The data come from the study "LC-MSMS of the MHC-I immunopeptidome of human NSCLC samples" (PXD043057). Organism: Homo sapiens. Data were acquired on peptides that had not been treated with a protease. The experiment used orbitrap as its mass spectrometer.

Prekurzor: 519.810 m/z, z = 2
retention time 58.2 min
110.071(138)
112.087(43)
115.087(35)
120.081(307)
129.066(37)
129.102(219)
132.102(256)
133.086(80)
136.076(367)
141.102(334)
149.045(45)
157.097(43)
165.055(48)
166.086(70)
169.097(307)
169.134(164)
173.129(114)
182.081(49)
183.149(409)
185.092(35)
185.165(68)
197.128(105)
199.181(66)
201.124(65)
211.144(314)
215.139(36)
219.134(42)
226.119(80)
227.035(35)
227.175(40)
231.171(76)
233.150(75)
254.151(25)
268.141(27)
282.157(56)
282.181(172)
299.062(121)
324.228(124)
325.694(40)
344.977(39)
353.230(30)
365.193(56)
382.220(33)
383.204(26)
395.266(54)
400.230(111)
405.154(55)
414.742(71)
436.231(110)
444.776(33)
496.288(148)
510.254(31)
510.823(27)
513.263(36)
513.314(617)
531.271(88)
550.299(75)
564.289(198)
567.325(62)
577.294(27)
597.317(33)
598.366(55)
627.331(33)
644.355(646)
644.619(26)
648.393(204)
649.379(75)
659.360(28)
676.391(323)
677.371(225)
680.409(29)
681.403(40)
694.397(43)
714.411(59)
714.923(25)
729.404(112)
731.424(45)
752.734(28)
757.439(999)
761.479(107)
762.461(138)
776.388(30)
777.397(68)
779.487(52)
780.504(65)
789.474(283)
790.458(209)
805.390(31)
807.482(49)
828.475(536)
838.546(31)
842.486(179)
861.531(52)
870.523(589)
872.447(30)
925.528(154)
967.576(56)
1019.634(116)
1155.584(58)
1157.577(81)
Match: APLLMPQRL
Posterior probability: 99%
Elemental formula: C47H83N13O11S | Matched intensity: 35% | Backbone bonds with an ion: 6 of 8 | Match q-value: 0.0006 | Observed mass: 1037.605 Da | Order taken from the database: P6-R8
Peak annotations:
757.439: y6
644.355: y5
513.314: y4
870.523: y7
141.102: a2
169.097: b2
132.102: y1
282.181: b3
496.288: y4-17
324.228: internal-PLL
967.576: y8
395.266: b4
112.087: imm(R-17)
513.263: internal-MPQR
627.331: y5-17
382.220: internal-PQR